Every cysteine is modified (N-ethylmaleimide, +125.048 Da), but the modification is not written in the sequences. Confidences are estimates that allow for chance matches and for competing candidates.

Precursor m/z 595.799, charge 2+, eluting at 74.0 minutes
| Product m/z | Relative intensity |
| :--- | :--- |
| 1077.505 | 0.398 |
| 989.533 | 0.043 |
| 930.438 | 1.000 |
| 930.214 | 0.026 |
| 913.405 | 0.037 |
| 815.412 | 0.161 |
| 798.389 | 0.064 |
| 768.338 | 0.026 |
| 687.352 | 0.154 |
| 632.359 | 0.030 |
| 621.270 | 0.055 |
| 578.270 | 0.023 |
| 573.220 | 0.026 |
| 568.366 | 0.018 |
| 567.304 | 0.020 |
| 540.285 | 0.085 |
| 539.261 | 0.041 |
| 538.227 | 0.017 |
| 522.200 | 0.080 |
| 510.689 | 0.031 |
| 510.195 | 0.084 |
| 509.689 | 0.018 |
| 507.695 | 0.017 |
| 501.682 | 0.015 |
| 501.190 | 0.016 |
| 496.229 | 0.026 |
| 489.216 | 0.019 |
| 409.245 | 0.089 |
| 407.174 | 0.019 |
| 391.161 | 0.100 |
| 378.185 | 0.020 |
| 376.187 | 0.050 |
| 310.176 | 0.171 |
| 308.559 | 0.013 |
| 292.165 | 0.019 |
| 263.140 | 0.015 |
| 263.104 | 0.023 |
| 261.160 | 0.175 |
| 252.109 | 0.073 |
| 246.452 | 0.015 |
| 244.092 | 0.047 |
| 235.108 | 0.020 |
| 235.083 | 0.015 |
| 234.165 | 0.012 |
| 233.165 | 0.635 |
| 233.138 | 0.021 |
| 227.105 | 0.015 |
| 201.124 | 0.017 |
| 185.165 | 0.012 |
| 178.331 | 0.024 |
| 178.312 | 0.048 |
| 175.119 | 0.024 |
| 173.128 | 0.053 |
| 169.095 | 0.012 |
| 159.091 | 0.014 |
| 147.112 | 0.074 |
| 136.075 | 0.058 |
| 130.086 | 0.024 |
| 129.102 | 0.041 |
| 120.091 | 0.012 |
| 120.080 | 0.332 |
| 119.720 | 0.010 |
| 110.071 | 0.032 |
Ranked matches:
#1 LFDQFMVYK, probability 99%
Chemical formula: C58H83N11O14S
Monoisotopic mass: 1189.5842 Da
Intensity explained: 81%
Cleavages seen: 8 of 8
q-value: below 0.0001
Measured neutral mass: 1189.583 Da
Order not fixed by the main ion series: none
Fragment ions: 120.080 = immonium F | 129.102 = y1-H2O+ | 130.086 = y1-NH3+ | 136.075 = immonium Y | 147.112 = y1+ | 233.165 = a2+ | 235.108 = internal-FD-CO | 244.092 = internal-DQ | 261.160 = b2+ | 263.104 = internal-FD | 263.140 = internal-VY | 292.165 = y2-H2O+ | 310.176 = y2+ | 376.187 = b3+ | 378.185 = internal-FMV | 391.161 = internal-FDQ | 407.174 = internal-QFM | 409.245 = y3+ | 522.200 = internal-DQFM | 538.227 = internal-FDQF | 539.261 = y8++ | 540.285 = y4+ | 687.352 = y5+ | 798.389 = y6-NH3+ | 815.412 = y6+ | 913.405 = y7-NH3+ | 930.438 = y7+ | 1077.505 = y8+

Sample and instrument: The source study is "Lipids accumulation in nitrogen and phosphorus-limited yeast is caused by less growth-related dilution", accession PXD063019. The study's record names Yarrowia lipolytica and Rhodotorula toruloides. Recorded for this sample: strain: IFO0880; material: cells; method: label-free data-dependent acquisition, Orbitrap Fusion Lumos. Proteins were cut into peptides with trypsin. Precursors were fragmented using HCD.